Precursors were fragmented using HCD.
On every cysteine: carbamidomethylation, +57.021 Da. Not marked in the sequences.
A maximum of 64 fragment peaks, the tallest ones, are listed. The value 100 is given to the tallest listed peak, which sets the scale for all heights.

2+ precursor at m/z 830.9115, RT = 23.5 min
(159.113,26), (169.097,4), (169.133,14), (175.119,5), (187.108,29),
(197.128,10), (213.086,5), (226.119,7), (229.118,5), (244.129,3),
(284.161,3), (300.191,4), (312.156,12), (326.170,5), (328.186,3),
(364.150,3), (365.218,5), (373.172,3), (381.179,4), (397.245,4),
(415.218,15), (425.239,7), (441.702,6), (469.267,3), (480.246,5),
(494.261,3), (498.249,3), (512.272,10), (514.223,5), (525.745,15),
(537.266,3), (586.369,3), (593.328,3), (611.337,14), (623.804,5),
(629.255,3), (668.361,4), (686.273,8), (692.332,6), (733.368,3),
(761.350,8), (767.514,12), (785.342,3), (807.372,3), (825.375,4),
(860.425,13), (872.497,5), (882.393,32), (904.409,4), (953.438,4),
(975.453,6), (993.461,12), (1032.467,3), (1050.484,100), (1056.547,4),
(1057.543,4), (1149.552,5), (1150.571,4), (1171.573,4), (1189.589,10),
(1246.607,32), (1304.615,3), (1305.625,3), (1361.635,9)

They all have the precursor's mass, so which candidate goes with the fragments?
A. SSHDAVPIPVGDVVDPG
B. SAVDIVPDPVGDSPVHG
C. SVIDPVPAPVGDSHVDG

C
Totals of matched b and y ions: 0 for A, 1 for B and 18 for C.

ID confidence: confident, 99%
Peak assignments: y_5 = 514.223, y_6 +D = 629.255, y_7 +G = 686.273, y_8 +V = 785.342, y_9 +P = 882.393, y_9^2 = 441.702, y_10 +A = 953.438, y_11 +P = 1050.484, y_11^2 = 525.745, y_12 +V = 1149.552, y_13 +P = 1246.607, y_13^2 = 623.804, y_14 +D = 1361.635, b_2 +SV = 187.108, b_3 +I = 300.191, b_4 +D = 415.218, b_5 +P = 512.272, b_6 +V = 611.337, y_11-H2O = 1032.467, b_2-H2O = 169.097, b_5-H2O = 494.261, b_6-H2O = 593.328, a_2 = 159.113, internal-PV-CO = 169.133, internal-PV = 197.128, internal-DP = 213.086, internal-ID = 229.118, internal-DPV = 312.156, internal-IDP = 326.170, internal-VID = 328.186, internal-PVPA = 365.218, internal-VIDP = 425.239, internal-PAPVGD = 537.266